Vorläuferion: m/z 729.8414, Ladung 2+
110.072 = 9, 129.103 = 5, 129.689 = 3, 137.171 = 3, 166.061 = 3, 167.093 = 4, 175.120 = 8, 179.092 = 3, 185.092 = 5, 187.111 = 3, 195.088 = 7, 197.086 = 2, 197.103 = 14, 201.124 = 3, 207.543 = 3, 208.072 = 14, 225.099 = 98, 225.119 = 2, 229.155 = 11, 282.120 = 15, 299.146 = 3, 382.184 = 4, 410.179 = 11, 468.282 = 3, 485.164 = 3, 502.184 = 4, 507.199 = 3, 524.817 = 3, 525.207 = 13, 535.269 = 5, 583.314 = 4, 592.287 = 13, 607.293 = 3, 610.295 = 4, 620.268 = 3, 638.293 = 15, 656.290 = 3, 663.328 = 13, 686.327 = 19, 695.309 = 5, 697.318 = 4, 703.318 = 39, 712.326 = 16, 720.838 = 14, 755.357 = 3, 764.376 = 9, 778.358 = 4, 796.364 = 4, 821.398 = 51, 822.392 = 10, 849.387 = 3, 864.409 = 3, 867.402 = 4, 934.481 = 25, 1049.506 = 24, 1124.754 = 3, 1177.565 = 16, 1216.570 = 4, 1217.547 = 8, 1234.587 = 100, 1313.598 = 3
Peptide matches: {"SHGQDLGTAGSC(cam)LR": 0.99}
PTMs: carbamidomethylation on C12
Molecular formula: C57H95N21O22S
Calculated monoisotopic mass: 1457.6681 Da
Precursor error: +0.1 ppm
Matched intensity: 75%
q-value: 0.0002
Taxon: Danio rerio
Fragment assignments:
110.072 = 9 imm H, 129.103 = 5 ?, 129.689 = 3 ?, 137.171 = 3 ?, 166.061 = 3 ?, 167.093 = 4 internal HG-CO, 175.120 = 8 y1, 179.092 = 3 ?, 185.092 = 5 ?, 187.111 = 3 ?, 195.088 = 7 internal HG, 197.086 = 2 ?, 197.103 = 14 a2, 201.124 = 3 ?, 207.543 = 3 ?, 208.072 = 14 ?, 225.099 = 98 b2, 225.119 = 2 ?, 229.155 = 11 ?, 282.120 = 15 b3, 299.146 = 3 ?, 382.184 = 4 a4, 410.179 = 11 b4, 468.282 = 3 ?, 485.164 = 3 ?, 502.184 = 4 ?, 507.199 = 3 b5-H2O, 524.817 = 3 ?, 525.207 = 13 b5, 535.269 = 5 y4, 583.314 = 4 ?, 592.287 = 13 y5, 607.293 = 3 ?, 610.295 = 4 a6, 620.268 = 3 ?, 638.293 = 15 b6, 656.290 = 3 ?, 663.328 = 13 y6, 686.327 = 19 y13 2+, 695.309 = 5 b7, 697.318 = 4 ?, 703.318 = 39 ?, 712.326 = 16 ?, 720.838 = 14 precursor-H2O 2+, 755.357 = 3 ?, 764.376 = 9 y7, 778.358 = 4 b8-H2O, 796.364 = 4 b8, 821.398 = 51 y8, 822.392 = 10 ?, 849.387 = 3 b9-H2O, 864.409 = 3 ?, 867.402 = 4 b9, 934.481 = 25 y9, 1049.506 = 24 y10, 1124.754 = 3 ?, 1177.565 = 16 y11, 1216.570 = 4 y12-H2O, 1217.547 = 8 ?, 1234.587 = 100 y12, 1313.598 = 3 ?

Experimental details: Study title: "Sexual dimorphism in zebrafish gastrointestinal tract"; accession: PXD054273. Origin (species): Danio rerio. Sample conditions: material: gastrointestinal tract. The peptides come from proteins digested with trypsin. How were the spectra acquired? On Q Exactive HF, using HCD.